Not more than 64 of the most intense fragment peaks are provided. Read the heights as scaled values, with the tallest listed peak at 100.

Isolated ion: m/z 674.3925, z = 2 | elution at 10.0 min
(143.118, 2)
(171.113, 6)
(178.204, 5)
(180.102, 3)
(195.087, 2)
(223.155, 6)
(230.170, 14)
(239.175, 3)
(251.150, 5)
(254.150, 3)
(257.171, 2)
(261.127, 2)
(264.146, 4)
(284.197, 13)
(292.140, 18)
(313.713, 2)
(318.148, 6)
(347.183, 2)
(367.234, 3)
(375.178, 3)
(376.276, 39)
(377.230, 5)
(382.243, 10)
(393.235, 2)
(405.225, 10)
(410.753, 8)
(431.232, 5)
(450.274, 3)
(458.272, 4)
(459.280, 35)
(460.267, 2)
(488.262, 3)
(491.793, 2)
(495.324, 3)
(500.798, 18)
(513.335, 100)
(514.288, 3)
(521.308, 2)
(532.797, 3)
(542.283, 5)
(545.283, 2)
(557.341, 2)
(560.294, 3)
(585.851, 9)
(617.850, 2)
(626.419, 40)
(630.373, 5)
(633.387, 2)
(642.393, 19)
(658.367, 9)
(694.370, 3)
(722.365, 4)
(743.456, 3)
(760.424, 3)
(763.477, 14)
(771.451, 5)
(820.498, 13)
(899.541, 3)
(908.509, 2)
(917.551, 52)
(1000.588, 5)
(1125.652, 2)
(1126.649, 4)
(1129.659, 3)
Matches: {"IGIM(ox)PGHIHK(tmt)": "confident"}
Mods: oxidation on M4 and a TMT 6/10/11-plex tag on K10
Formula: C58[13C]4H103N16[15N]O14S
Monoisotopic mass: 1346.7696 Da
Precursor mass error: +0.7 ppm
Backbone bonds with an ion: 9 of 9
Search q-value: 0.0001
Organism: Mus musculus
Observed mass: 1346.770 Da
Assigned peaks:
  376.276 y1 +K(tmt)
  513.335 y2 +H
  626.419 y3 +I
  763.477 y4 +H
  820.498 y5 +G
  410.753 y5^2+
  917.551 y6 +P
  459.280 y6^2+
  532.797 y7^2+ +M(ox)
  617.850 y9^2+ +GI
  171.113 b2 +IG
  284.197 b3 +I
  431.232 b4 +M(ox)
  722.365 b7 +PGH
  495.324 y2-H2O
  1000.588 y7-CH4SO
  500.798 y7-CH4SO^2+
  585.851 y9-CH4SO^2+
  367.234 b4-CH4SO
  521.308 b6-CH4SO
  658.367 b7-CH4SO
  771.451 b8-CH4SO
  908.509 b9-CH4SO
  143.118 a2
  694.370 a7
  642.393 precursor-CH4SO^2+
  195.087 internal GH
  223.155 internal HI-CO
  251.150 internal HI
  261.127 internal IM(ox)
  292.140 internal PGH
  318.148 internal GIM(ox)
  405.225 internal PGHI
  542.283 internal PGHIH
  230.170 tag ion

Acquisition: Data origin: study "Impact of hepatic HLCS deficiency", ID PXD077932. The specimen is from Mus musculus. Sample conditions: run type: fraction series; material: liver; genotype: Hlcs floxed; time: 24 h fasted; tmt mix: eGFP-injected control and iCre-injected Hlcs liver knockout; fraction: 1. The protein sample was treated with trypsin for digestion. For these measurements the instrument was Orbitrap Fusion Lumos and fragmentation was done by HCD.